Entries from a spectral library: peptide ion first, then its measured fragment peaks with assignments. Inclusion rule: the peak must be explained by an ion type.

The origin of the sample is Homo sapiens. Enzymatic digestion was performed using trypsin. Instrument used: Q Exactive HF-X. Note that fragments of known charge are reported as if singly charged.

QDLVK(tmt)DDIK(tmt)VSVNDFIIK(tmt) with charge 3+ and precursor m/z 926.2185
101.07	59	a1
120.08	292	imm F
230.17	999	tag ion
244.09	67	b2
357.18	65	b3
376.28	474	y1
489.36	225	y2
602.45	75	y3
749.52	188	y4
864.54	40	y5
928.53	72	b6
978.59	70	y6
1026.54	48	b7-NH3
1043.56	112	b7
1164.69	101	y8
1263.75	51	y9
1496.89	51	b9-NH3
1513.90	124	b9
1584.98	38	a10
1612.98	56	b10
1700.01	48	b11
1734.10	151	y11
1849.13	73	y12
2011.13	103	b14-NH3
2028.15	164	b14
2175.22	73	b15
2533.57	160	y16
2776.66	518	precursor
Confidence: secure

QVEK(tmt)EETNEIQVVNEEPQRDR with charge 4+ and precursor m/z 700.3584
101.07	250	a1
102.06	665	imm E
175.12	910	y1
200.14	866	a2
210.12	276	b2-H2O
211.11	282	b2-NH3
216.10	257	int. TN
228.14	239	b2
230.17	927	tag ion
242.15	174	int. IQ
244.09	278	int. NE
290.15	115	y2
339.17	138	b3-H2O
340.15	144	b3-NH3
345.14	197	int. ETN
357.18	111	b3
469.30	147	int. EK(tmt)-H2O
487.31	523	int. EK(tmt)
616.35	258	int. EK(tmt)E
654.33	434	y5-NH3
671.36	700	y5
696.43	234	b4-H2O
697.41	409	b4-NH3
745.39	150	int. EK(tmt)EE
800.40	328	y6
825.47	319	b5-H2O
826.45	341	b5-NH3
954.51	235	b6-H2O
955.50	230	b6-NH3
1026.46	349	y8-NH3
1043.49	198	y8
1125.53	274	y9-NH3
1142.56	407	y9
1169.60	133	b8-H2O
1224.60	131	y10-NH3
1241.63	582	y10
1298.64	400	b9-H2O
1352.66	501	y11-NH3
1369.69	999	y11
1482.77	875	y12
1539.79	131	b11-H2O
1593.80	228	y13-H2O
1611.81	348	y13
1725.86	542	y14
1809.88	155	y15-NH3
1826.91	689	y15
1938.93	133	y16-NH3
1955.95	196	y16
2084.99	228	y17
2442.25	306	y18
2554.28	243	y19-NH3
2571.29	505	y19
Confidence: secure

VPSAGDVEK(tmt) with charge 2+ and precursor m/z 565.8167
102.06	197	imm E
157.10	335	int. PS-CO
159.08	159	int. SA
167.08	296	int. PS-H2O
169.13	316	a2
185.09	464	int. PS
197.13	263	b2
215.10	41	int. DV
216.10	39	int. SAG
230.17	999	tag ion
238.12	262	int. PSA-H2O
244.09	87	int. AGD
256.13	197	int. PSA
266.15	85	b3-H2O
284.16	118	b3
313.15	89	int. PSAG
331.13	99	int. SAGD
337.19	37	b4-H2O
355.20	49	b4
376.28	723	y1
428.18	277	int. PSAGD
487.31	120	y2-H2O
505.32	785	y2
527.25	47	b6
604.39	649	y3
719.42	239	y4
776.44	572	y5
847.47	479	y6
916.50	85	y7-H2O
934.51	679	y7
1031.56	255	y8
Confidence: secure